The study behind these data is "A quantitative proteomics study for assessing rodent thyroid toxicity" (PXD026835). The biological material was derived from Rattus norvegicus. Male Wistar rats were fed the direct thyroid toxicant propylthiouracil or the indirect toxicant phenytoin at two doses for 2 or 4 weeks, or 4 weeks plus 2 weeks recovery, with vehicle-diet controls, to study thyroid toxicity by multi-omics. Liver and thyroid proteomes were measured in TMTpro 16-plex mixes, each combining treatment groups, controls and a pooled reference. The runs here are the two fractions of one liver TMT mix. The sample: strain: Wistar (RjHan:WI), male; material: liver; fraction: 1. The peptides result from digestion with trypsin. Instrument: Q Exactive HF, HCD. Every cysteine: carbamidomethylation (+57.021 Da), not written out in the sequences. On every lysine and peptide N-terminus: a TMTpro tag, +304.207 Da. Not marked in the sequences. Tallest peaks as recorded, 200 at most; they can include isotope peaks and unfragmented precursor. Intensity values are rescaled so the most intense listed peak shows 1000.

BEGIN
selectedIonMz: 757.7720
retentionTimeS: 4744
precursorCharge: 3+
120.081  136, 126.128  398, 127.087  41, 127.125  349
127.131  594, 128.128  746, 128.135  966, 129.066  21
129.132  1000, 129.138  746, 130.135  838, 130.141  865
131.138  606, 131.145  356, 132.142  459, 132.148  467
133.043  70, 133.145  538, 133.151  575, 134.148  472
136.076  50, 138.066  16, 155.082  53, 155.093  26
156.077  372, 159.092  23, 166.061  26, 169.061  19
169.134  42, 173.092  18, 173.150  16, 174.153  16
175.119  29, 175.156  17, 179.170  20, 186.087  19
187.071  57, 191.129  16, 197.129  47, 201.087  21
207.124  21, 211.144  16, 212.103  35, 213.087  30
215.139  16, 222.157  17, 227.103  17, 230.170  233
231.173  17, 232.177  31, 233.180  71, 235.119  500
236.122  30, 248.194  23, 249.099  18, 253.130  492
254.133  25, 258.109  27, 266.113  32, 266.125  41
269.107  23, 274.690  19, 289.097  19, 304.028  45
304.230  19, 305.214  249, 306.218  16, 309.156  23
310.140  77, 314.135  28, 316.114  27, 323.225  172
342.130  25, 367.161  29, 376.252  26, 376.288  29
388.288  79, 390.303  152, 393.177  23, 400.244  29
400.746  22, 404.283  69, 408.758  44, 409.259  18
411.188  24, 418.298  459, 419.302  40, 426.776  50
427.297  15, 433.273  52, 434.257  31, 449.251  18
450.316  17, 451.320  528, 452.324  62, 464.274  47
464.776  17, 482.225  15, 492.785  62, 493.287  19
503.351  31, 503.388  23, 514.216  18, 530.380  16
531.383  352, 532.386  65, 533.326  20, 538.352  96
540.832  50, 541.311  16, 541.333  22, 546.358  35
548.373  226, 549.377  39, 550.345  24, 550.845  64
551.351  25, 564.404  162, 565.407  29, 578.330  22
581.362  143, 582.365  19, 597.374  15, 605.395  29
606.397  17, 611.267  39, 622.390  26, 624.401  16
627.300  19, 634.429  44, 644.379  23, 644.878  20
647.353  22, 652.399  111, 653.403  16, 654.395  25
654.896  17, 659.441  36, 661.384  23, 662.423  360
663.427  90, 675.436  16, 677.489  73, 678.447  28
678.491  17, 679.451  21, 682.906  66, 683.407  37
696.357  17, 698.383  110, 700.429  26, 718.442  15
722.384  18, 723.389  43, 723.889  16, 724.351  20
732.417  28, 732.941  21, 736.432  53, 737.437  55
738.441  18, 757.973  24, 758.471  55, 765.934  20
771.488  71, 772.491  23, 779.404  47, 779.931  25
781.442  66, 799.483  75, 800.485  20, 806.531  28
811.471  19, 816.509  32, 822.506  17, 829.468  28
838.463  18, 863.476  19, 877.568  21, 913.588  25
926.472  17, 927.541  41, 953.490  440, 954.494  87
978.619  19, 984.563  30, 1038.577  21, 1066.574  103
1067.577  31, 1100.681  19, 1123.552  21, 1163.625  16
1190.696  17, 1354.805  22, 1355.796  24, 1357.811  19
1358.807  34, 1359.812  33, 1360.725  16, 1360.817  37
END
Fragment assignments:
126.128 reporter
127.125 reporter
127.131 reporter
128.128 reporter
128.135 reporter
129.132 reporter
129.138 reporter
130.135 reporter
130.141 reporter
131.138 reporter
131.145 reporter
132.142 reporter
132.148 reporter
133.145 reporter
133.151 reporter
134.148 reporter
305.214 intact tag
306.218 intact tag isotope
310.140 int. PPD
314.135 int. PDT
367.161 int. GPPD
390.303 a(1)
400.244 b(4)++
400.746 b(4)++ isotope
411.188 int. PPDT
418.298 b(1)
419.302 b(1) isotope
451.320 y(1)
452.324 y(1) isotope
464.274 b(5)++
464.776 b(5)++ isotope
482.225 int. PPDTA
492.785 b(6)++
493.287 b(6)++ isotope
503.388 a(2)
514.216 int. PDTAE
531.383 b(2)
532.386 b(2) isotope
541.311 b(7)++
564.404 y(2)
565.407 y(2) isotope
611.267 int. PPDTAE
627.300 int. PDTAEL
634.429 a(3)
644.379 y(9)++
644.878 y(9)++ isotope
647.353 b(9)++
662.423 b(3)
663.427 b(3) isotope
677.489 y(3)
678.491 y(3) isotope
771.488 a(4)
772.491 a(4) isotope
799.483 b(4)
800.485 b(4) isotope
806.531 y(4)
877.568 y(5)
927.541 b(5)
978.619 y(6)
984.563 b(6)
1190.696 y(8)
ID: LLMHQGPPDTAELIK, very high
Formula: C90[13C]14H173N21[15N]4O28S
Monoisotopic mass: 2270.2954 Da
Matched intensity: 67%
Bond coverage: 13 of 14
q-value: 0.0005
Source protein: Alpha-ketoglutarate dehydrogenase subunit 4 (Kgd4, A0A8I6GIV1)
Species: Rattus norvegicus
Termini: one end was not made by the enzyme
Order not shown by the fragments: P8-D9